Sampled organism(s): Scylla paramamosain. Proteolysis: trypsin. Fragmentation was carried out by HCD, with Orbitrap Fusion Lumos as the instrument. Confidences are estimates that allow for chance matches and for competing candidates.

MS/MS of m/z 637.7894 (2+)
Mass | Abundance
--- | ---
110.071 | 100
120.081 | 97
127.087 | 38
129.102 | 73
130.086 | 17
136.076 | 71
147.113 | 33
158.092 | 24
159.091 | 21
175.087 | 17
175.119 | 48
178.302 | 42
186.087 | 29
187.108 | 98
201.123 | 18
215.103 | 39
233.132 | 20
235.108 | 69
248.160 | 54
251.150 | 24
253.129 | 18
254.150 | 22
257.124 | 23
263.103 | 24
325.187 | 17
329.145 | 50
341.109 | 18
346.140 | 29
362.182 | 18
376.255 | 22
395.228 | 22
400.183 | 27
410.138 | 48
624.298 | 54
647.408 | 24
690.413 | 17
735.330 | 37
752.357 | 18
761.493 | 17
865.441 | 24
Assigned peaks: 147.113 y1 +K | 248.160 y2 +T | 395.228 y3 +F | 624.298 y6 +GGD | 752.357 y7 +Q | 865.441 y8 +I | 263.103 b2 +DF | 410.138 b3 +M[+15.9949] | 129.102 y1-H2O | 130.086 y1-NH3 | 735.330 y7-NH3 | 346.140 b3-CH4SO | 235.108 a2 | 120.081 imm. F
Sequence: DFM[+15.9949]IQGGDFTK
Est. probability: 99%
Calculated monoisotopic mass: 1273.5649 Da; Explained intensity: 41%; Cleavages seen: 7 of 10; Taxon: Scylla paramamosain; Neutral mass: 1273.564 Da; Order not shown by the fragments: D1-F2, G6-D8